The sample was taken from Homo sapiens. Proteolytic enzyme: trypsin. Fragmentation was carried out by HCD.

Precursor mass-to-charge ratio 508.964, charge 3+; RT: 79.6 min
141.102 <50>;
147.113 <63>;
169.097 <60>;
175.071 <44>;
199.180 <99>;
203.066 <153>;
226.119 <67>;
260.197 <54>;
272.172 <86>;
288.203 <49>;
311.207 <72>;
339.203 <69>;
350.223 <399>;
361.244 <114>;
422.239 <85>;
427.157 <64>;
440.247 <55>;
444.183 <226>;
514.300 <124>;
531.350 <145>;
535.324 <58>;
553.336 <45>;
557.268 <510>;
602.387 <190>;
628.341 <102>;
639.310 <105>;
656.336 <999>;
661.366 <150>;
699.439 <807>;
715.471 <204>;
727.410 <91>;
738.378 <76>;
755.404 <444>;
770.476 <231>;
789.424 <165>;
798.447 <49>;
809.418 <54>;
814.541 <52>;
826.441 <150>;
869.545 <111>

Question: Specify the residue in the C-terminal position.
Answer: The residue is lysine (K).

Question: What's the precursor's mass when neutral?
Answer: 1523.870 Da, obtained as 3 × (m/z − 1.00728).

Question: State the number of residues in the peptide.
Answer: Residue count: 14.

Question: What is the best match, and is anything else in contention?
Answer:
1. [Carbamyl]-REDLVVAPAGITLK, probability 99%

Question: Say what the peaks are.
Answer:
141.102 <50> int. AP-CO;
147.113 <63> y1+;
169.097 <60> int. AP;
175.071 <44> none;
199.180 <99> none;
203.066 <153> none;
226.119 <67> int. PAG;
260.197 <54> y2+;
272.172 <86> none;
288.203 <49> none;
311.207 <72> none;
339.203 <69> int. VAPA;
350.223 <399> y7++;
361.244 <114> y3+;
422.239 <85> none;
427.157 <64> b3-NH3+;
440.247 <55> int. PAGIT;
444.183 <226> b3+;
514.300 <124> none;
531.350 <145> y5+;
535.324 <58> none;
553.336 <45> int. PAGITL;
557.268 <510> b4+;
602.387 <190> y6+;
628.341 <102> a5+;
639.310 <105> b5-NH3+;
656.336 <999> b5+;
661.366 <150> none;
699.439 <807> y7+;
715.471 <204> none;
727.410 <91> a6+;
738.378 <76> b6-NH3+;
755.404 <444> b6+;
770.476 <231> y8+;
789.424 <165> none;
798.447 <49> a7+;
809.418 <54> b7-NH3+;
814.541 <52> none;
826.441 <150> b7+;
869.545 <111> y9+

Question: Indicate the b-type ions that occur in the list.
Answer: b3, b4, b5, b6 and b7.

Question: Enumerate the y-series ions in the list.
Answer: y1, y2, y3, y5, y6, y7, y8 and y9.

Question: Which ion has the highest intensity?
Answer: m/z 656.336 represents b5+, namely the first 5 residues (REDLV), charge 1+.